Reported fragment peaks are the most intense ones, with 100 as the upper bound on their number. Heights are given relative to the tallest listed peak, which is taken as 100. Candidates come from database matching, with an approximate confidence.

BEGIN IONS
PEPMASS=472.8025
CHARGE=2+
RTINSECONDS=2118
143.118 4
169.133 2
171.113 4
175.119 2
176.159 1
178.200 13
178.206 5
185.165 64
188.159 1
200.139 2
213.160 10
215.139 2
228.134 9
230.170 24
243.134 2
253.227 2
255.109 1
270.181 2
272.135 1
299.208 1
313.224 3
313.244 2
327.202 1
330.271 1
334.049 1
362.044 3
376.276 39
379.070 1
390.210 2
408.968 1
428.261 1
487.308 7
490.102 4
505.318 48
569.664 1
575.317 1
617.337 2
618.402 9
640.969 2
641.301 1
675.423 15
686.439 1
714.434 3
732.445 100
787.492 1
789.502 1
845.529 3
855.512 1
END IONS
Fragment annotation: [(376.276, "y1 +K(tmt)"), (505.318, "y2 +E"), (618.402, "y3 +L"), (675.423, "y4 +G"), (732.445, "y5 +G"), (845.529, "y6 +I"), (213.160, "b2 +VI"), (270.181, "b3 +G"), (327.202, "b4 +G"), (487.308, "y2-H2O"), (714.434, "y5-H2O"), (185.165, "a2"), (299.208, "a4"), (143.118, "int(IG-CO)"), (171.113, "int(IG)"), (215.139, "int(LE-CO)"), (228.134, "int(IGG)"), (243.134, "int(LE)"), (230.170, "intact tag")]
Assignment: VIGGLEK(tmt) [0.98]
Modifications: a TMT 6/10/11-plex tag on K7
Elemental formula: C40[13C]4H78N9[15N]O12
Error: -0.1 ppm
Bonds covered: 6 of 6

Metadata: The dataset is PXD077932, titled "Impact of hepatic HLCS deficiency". Sample species: Mus musculus. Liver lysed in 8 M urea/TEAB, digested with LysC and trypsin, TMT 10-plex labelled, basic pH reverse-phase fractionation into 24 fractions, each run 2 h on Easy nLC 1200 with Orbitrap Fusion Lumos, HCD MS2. Sample conditions: run type: fraction series; material: liver; genotype: Hlcs floxed; time: 24 h fasted; tmt mix: eGFP-injected control and iCre-injected Hlcs liver knockout; fraction: 13. For digestion, trypsin was used. Fragmentation by HCD; spectra measured on Orbitrap Fusion Lumos.